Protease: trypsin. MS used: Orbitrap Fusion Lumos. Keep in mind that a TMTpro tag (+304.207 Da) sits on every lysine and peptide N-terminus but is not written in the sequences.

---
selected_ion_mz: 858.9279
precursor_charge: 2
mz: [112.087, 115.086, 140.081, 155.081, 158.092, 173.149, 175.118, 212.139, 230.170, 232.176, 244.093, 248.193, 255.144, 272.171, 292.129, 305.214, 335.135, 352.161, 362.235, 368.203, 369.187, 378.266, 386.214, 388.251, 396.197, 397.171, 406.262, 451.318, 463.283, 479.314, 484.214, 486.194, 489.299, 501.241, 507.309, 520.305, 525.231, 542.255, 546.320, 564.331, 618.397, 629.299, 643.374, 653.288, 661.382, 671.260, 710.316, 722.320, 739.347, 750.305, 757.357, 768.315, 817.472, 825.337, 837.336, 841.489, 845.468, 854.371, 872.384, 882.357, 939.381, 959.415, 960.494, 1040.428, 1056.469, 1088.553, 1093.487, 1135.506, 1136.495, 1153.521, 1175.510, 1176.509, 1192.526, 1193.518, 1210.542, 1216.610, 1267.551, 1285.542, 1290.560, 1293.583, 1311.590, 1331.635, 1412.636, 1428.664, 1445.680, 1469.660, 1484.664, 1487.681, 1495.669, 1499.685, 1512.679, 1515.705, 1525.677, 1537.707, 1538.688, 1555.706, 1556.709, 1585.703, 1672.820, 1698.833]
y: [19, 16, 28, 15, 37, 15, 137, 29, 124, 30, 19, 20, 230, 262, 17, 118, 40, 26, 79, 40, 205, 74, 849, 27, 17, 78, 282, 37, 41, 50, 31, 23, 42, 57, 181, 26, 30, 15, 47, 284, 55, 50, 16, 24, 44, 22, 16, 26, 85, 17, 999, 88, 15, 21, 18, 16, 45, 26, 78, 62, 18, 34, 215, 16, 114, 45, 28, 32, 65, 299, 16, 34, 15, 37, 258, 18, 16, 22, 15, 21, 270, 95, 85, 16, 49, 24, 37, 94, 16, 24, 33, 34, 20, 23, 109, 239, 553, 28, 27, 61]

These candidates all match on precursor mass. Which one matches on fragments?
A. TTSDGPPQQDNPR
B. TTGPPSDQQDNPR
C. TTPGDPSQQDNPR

B

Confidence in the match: 99%
Assignments: y6 = 757.357; y3 = 386.214; y10 = 1153.521; b3 = 564.331; b1 = 406.262; y12 = 1311.590; y2 = 272.171; y11 = 1210.542; y2-NH3 = 255.144; b7 = 960.494; y3-NH3 = 369.187; b2 = 507.309; y1 = 175.118; whole tag = 305.214; y9 = 1056.469; b10 = 1331.635; y6-H2O = 739.347; internal PPSD = 397.171; y7 = 872.384; a1 = 378.266; y10-NH3 = 1136.495; y4 = 501.241; y5 = 629.299; a2 = 479.314; b11 = 1445.680; b3-H2O = 546.320; b8 = 1088.553; b6 = 845.468; b4 = 661.382; b2-H2O = 489.299; y3-H2O = 368.203; y1-NH3 = 158.092; y11-NH3 = 1193.518; y8 = 959.415; y10-H2O = 1135.506; y4-NH3 = 484.214; internal PPSDQ = 525.231; y7-H2O = 854.371; internal PPSDQQ = 653.288; internal QQDN = 486.194; internal PSDQQD = 671.260; y12-H2O = 1293.583; internal DQ = 244.093; immonium R-NH3 = 112.087; b9 = 1216.610; b11-NH3 = 1428.664; b4-H2O = 643.374; internal GP = 155.081; a6 = 817.472; y11-H2O = 1192.526